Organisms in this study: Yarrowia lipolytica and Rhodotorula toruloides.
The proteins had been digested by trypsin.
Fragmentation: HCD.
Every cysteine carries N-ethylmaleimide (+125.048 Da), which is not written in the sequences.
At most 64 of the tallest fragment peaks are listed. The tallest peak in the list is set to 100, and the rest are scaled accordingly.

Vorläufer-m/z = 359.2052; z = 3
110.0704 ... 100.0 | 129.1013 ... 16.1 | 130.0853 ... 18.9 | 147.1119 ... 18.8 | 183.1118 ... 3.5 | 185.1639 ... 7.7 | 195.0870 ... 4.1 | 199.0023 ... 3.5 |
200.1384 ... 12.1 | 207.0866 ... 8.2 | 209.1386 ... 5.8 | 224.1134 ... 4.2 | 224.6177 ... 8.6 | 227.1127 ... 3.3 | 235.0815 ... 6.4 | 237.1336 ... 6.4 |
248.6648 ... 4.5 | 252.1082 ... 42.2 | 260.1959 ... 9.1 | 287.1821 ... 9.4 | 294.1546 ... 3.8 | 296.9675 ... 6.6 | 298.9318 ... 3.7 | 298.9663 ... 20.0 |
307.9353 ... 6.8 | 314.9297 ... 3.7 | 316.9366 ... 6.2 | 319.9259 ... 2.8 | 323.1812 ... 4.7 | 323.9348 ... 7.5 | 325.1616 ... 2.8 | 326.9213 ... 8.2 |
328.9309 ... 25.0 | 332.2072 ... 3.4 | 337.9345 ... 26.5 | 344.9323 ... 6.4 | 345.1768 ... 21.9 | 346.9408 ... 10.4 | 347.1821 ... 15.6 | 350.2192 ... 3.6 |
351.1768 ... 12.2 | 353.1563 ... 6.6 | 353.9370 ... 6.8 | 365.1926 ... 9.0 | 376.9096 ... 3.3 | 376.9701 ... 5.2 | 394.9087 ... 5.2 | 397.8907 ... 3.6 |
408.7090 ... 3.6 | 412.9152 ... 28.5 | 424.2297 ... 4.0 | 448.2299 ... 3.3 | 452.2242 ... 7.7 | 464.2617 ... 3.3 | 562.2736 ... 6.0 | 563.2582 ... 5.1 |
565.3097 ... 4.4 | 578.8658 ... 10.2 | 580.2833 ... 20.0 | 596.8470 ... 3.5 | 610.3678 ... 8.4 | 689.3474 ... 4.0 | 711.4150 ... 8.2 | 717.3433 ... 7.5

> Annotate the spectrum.
y1 at 147.1119, y2 at 260.1959, y4++ at 248.6648, y6 at 610.3678, y7 at 711.4150, b2 at 252.1082, b3 at 365.1926, b6 at 580.2833, b7 at 717.3433, b8++ at 408.7090, y1-H2O at 129.1013, y1-NH3 at 130.0853, b2-NH3 at 235.0815, b3-H2O at 347.1821, b4-H2O at 448.2299, b4-H2O++ at 224.6177, b6-H2O at 562.2736, b6-NH3 at 563.2582, a2 at 224.1134, a7 at 689.3474, int(GH) at 195.0870, int(HV-CO) at 209.1386, int(HV) at 237.1336, int(GHV) at 294.1546, int(HVI) at 350.2192, int(GGHV) at 351.1768, int(TGGH) at 353.1563, Imm-H at 110.0704

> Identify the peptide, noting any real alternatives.
1. HNLTGGHVIK (99%)